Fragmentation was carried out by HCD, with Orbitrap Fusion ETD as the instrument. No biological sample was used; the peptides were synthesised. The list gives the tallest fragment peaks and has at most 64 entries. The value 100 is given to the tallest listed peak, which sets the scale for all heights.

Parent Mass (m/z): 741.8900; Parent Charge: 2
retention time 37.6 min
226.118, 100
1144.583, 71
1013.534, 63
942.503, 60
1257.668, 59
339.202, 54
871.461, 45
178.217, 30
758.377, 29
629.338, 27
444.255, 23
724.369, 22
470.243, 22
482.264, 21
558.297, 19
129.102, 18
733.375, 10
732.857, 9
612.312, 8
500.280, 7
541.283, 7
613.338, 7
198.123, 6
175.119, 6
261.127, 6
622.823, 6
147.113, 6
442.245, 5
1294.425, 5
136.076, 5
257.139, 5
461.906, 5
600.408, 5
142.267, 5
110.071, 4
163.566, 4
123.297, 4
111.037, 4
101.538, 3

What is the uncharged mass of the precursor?
Applying (m/z − 1.00728) × 2 yields 1481.765 Da.

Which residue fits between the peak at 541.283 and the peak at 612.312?
gap=71.029; residue=alanine (A); residue mass=71.037

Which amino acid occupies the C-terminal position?
R, arginine.

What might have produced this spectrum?
PQIMAALEANPTAR
Confidence: 0.99
Lower-ranked matches: none close

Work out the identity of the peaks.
{"y1": 175.119, "y4": 444.255, "y5": 558.297, "y6": 629.338, "y7": 758.377, "y8": 871.461, "y9": 942.503, "y10": 1013.534, "y11": 1144.583, "y12": 1257.668, "b2": 226.118, "b3": 339.202, "b4": 470.243, "b5": 541.283, "b6": 612.312, "a2": 198.123, "a4": 442.245, "parent-NH3(2+)": 733.375}

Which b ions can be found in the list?
b2, b3, b4, b5 and b6.

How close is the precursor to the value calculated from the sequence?
-0.4 ppm, based on a calculated m/z of 741.8903.

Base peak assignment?
Assignment for m/z 226.118: b2, i.e. the first 2 residues (PQ), charge 1+.